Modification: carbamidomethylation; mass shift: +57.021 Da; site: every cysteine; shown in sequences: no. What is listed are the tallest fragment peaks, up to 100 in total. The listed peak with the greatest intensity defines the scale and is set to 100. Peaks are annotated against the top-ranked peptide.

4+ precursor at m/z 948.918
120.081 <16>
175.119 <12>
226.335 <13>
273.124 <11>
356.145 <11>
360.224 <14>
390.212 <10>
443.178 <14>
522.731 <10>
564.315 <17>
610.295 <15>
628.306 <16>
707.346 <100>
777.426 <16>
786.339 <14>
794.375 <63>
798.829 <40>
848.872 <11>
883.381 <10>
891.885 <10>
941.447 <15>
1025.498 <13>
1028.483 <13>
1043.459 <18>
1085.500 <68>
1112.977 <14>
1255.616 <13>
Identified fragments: 175.12 [y1 +R] | 610.30 [y5] | 707.35 [y6 +P] | 794.38 [y7 +S] | 941.45 [y8 +F] | 1028.48 [y9 +S] | 1085.50 [y10 +G] | 1255.62 [y12 +GL] | 628.31 [b5] | 1043.46 [b8 +YHD] | 798.83 [b13²⁺] | 891.89 [b15²⁺ +VS] | 1112.98 [b19²⁺] | 883.38 [b15-NH3²⁺] | 356.15 [int PEE] | 443.18 [int SPEE] | 120.08 [F immonium]
Peptide: LRNEDYHDYSSTDVSPEESPSEGLGSFSPGSYQR
Estimated probability: 0.90
Competing matches: n/a
Modifications: none; Chemical formula: C161H234N44O63; Calculated monoisotopic mass: 3791.6459 Da; Share of listed intensity explained: 78%; Backbone bonds with an ion: 13 of 33; Protein's organism: Mus musculus

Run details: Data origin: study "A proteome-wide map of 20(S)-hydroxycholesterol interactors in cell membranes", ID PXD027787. The sample was sourced from Mus musculus. Experimental condition: strain: NIH3T3; material: cell lysate; extract: biotinylated 20(S)-hydroxycholesterol probe pulldown. Protease: trypsin. MS2 fragmentation method: HCD.